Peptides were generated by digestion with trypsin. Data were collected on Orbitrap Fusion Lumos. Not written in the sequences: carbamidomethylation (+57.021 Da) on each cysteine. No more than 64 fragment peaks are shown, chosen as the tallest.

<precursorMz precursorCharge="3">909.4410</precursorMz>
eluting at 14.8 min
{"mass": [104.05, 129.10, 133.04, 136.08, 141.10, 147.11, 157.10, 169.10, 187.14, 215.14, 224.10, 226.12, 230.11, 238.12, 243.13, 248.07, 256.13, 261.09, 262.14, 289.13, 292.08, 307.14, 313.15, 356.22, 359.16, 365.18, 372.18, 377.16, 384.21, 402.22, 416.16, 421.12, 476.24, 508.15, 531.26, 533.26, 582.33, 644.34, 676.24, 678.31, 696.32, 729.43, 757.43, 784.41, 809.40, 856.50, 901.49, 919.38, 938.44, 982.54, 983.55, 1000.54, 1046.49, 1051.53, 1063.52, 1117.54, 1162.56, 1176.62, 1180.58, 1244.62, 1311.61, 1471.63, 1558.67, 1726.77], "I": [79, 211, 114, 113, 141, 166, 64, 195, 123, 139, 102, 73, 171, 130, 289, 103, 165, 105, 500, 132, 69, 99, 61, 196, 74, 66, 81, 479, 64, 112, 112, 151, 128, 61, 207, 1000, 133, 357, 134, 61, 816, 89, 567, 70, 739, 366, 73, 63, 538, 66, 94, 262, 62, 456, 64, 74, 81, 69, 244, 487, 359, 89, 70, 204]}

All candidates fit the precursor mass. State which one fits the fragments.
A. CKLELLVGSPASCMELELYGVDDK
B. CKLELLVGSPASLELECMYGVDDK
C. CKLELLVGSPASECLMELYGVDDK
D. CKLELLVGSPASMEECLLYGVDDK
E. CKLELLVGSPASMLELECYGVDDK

Select A (CKLELLVGSPASCMELELYGVDDK). Series b and y, matched ions: 21 for A, 16 for B, 18 for C, 17 for D and 16 for E.

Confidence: 0.99
Interpreted peaks: 533.26: y5+; 696.32: y6+; 809.40: y7+; 757.43: b6+; 938.44: y8+; 262.14: y2+; 377.16: y3+; 1051.53: y9+; 856.50: b7+; 1311.61: y11+; 644.34: b5+; 243.13: internal LE; 1000.54: b9+; 1180.58: y10+; 129.10: y1-H2O+; 531.26: b4+; 1726.77: y15+; 356.22: internal LEL; 169.10: internal PA; 147.11: y1+; 256.13: internal SPA; 421.12: internal CME; 141.10: internal PA-CO; 215.14: internal LE-CO; 676.24: internal PASCME; 289.13: b2+; 238.12: internal SPA-H2O; 476.24: y4+; 133.04: a1+; 136.08: imm Y; 416.16: internal PASC; 402.22: b3+; 261.09: internal ME; 248.07: internal SC; 1471.63: y12+; 729.43: a6+; 372.18: internal ELE; 1162.56: y10-H2O+; 104.05: imm M; 359.16: y3-H2O+; 1558.67: y13+; 292.08: internal CM; 982.54: b9-H2O+; 157.10: internal VG; 384.21: b3-H2O+; 508.15: internal SCME; 678.31: y6-H2O+